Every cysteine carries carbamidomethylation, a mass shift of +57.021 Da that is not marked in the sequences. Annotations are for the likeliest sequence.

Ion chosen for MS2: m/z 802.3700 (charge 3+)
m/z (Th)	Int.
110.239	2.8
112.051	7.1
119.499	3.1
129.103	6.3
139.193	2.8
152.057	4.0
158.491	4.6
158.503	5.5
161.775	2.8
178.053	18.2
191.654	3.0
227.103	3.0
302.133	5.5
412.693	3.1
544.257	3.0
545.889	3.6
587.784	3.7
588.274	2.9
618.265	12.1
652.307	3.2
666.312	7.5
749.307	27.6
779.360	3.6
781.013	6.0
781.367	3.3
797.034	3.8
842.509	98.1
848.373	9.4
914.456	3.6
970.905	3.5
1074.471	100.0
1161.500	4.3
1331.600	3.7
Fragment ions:
618.265  y_5+
749.307  y_6+ +M
848.373  y_7+ +V
1074.471  y_9+ +PE
1161.500  y_10+ +S
544.257  b_5+
666.312  b_13++
779.360  b_15++ +PE
129.103  a_2+
227.103  PE internal
302.133  AET internal
Proposed peptides:
1. GVSYHEAKAETASPEVMADCPR | 0.90
PTMs: only the fixed ones
Elemental formula: C100H157N29O36S2
Error: +3.9 ppm
Bond coverage: 6 of 21
From protein: Quinoprotein glucose dehydrogenase (gcd, P15877)
Protein's organism: Escherichia coli

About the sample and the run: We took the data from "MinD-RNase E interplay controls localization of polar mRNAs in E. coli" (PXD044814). Sample from Escherichia coli. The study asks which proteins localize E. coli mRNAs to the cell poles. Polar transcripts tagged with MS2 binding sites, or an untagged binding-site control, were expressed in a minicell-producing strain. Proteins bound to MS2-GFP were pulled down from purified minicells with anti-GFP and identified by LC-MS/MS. Experimental condition: strain: chi1488 (minicell-producing); material: minicells (cell poles); extract: anti-GFP pull-down of MS2-GFP-bound RNA, on-bead tryptic digest. Enzymatic digestion was performed using trypsin. Measured on Q Exactive Plus. These are deconvoluted peaks, so an ion of higher charge, the precursor included, can appear at its 1+ m/z.